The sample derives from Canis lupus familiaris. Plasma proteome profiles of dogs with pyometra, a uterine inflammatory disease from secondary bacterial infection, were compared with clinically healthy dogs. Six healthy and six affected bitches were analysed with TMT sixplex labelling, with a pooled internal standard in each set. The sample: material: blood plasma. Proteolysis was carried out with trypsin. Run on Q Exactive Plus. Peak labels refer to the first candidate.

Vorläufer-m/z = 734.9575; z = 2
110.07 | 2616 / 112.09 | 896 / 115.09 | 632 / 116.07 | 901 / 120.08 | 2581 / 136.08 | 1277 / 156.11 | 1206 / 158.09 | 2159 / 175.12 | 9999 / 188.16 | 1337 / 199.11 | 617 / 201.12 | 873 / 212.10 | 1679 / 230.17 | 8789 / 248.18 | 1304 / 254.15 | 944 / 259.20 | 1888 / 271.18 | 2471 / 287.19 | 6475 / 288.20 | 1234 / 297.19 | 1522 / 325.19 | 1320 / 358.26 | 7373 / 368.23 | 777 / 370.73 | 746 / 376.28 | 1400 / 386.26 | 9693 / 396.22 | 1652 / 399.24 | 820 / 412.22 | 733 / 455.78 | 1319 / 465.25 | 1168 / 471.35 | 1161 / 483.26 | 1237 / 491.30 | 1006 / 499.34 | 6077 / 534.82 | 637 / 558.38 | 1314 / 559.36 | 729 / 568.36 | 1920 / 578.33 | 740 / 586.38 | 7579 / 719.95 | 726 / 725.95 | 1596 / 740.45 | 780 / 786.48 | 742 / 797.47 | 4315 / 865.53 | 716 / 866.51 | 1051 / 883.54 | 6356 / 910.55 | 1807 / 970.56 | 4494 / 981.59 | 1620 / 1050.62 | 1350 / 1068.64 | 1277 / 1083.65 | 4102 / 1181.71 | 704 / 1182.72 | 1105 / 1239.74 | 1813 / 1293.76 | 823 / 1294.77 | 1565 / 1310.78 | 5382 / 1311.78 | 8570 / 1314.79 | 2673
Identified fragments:
| m/z | ion |
|---|---|
| 175.12 | y(1) +R |
| 288.20 | y(2) +L |
| 559.36 | y(5) +ASL |
| 786.48 | y(8) +GGL |
| 883.54 | y(9) +P |
| 970.56 | y(10) +S |
| 1083.65 | y(11) +L |
| 1182.72 | y(12) +V |
| 287.19 | b(1) +[+229.1629]-G |
| 386.26 | b(2) +V |
| 499.34 | b(3) +L |
| 586.38 | b(4) +S |
| 740.45 | b(6) +PG |
| 797.47 | b(7) +G |
| 910.55 | b(8) +L |
| 981.59 | b(9) +A |
| 1181.71 | b(11) +SL |
| 158.09 | y(1)-NH3 |
| 271.18 | y(2)-NH3 |
| 865.53 | y(9)-H2O |
| 866.51 | y(9)-NH3 |
| 568.36 | b(4)-H2O |
| 1050.62 | b(10)-H2O |
| 259.20 | a(1) |
| 358.26 | a(2) |
| 471.35 | a(3) |
| 558.38 | a(4) |
| 725.95 | parent-H2O++ |
| 201.12 | int LS |
| 212.10 | int PGG |
| 325.19 | int PGGL |
| 396.22 | int PGGLA |
| 483.26 | int PGGLAS |
| 112.09 | immonium R-NH3 |
| 230.17 | whole tag |
Possible identities:
#1 [+229.1629]-GVLSPGGLASLLR (confidence 99%)
Modifications: a TMT 6/10/11-plex tag on the N-terminus
Elemental formula: C63[13C]4H118N17[15N]O18
Precursor error: +1.9 ppm
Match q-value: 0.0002
Order not fixed by the main ion series: S10-L11